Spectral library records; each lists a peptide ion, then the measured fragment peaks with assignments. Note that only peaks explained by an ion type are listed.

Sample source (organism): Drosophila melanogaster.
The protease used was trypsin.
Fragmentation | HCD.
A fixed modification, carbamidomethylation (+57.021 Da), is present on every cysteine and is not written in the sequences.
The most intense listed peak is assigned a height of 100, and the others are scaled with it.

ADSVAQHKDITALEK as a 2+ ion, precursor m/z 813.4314
	1350.704; 48 [b_13]
	1253.688; 33 [y_11]
	1237.618; 43 [b_12]
	1165.625; 21 [y_10-NH3]
	1164.642; 28 [y_10-H2O]
	1065.537; 19 [b_10]
	1054.591; 100 [y_9]
	952.448; 29 [b_9]
	917.533; 56 [y_8]
	837.425; 22 [b_8]
	789.437; 42 [y_7]
	720.901; 42 [y_13^2+i]
	720.398; 31 [y_13^2]
	709.327; 63 [b_7]
	681.335; 26 [a_7]
	627.347; 29 [y_11^2]
	619.319; 25 [b_12^2]
	561.327; 29 [y_5]
	460.280; 32 [y_4]
	426.200; 18 [b_5-H2O]
	389.240; 55 [y_3]
	373.172; 43 [b_4]
	355.163; 49 [b_7^2]
	276.156; 78 [y_2]
	274.105; 72 [b_3]
	258.146; 75 [y_2-H2O]
	256.094; 35 [b_3-H2O]
	147.113; 83 [y_1]
	130.087; 45 [y_1-NH3]
	129.103; 48 [y_1-H2O]
	110.072; 17 [H immonium]
ID confidence: 0.99